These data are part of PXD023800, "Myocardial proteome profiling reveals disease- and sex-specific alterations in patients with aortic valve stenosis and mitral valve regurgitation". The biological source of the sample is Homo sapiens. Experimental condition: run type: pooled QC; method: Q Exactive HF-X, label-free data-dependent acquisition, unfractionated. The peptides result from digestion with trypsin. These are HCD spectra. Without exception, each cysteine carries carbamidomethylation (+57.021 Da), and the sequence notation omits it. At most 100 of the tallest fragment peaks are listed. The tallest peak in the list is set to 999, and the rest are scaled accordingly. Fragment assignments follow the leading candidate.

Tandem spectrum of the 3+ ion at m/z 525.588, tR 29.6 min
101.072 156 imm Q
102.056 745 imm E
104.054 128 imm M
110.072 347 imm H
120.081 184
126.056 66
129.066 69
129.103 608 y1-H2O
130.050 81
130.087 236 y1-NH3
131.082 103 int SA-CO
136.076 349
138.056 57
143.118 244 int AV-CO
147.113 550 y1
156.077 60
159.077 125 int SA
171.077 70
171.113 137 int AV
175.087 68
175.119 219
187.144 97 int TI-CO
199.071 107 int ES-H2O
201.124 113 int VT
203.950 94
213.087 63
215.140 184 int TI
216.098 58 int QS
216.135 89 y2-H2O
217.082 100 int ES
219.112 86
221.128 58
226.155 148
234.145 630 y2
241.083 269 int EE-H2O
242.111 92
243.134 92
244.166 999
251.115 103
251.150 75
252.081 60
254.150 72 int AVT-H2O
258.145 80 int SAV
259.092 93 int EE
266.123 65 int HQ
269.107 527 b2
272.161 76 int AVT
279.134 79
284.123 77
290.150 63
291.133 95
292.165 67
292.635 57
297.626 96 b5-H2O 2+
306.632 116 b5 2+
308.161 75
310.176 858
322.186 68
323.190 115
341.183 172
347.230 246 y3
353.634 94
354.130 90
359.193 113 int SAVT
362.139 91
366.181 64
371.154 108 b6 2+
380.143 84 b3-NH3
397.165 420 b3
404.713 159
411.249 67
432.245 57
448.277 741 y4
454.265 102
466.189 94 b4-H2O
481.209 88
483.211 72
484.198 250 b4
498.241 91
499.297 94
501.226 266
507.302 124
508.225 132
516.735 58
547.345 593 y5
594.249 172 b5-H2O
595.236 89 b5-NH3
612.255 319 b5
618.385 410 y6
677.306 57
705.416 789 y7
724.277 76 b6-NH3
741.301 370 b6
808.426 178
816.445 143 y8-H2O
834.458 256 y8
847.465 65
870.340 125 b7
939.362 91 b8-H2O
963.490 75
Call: MHQSQEESAVTISK, high
PTMs: none | Elemental formula: C64H107N19O25S | Bonds covered: 12 of 13 | Source protein: Xin actin-binding repeat-containing protein 2 (XIRP2, A4UGR9) | Order not fixed by the main ion series: M1-H2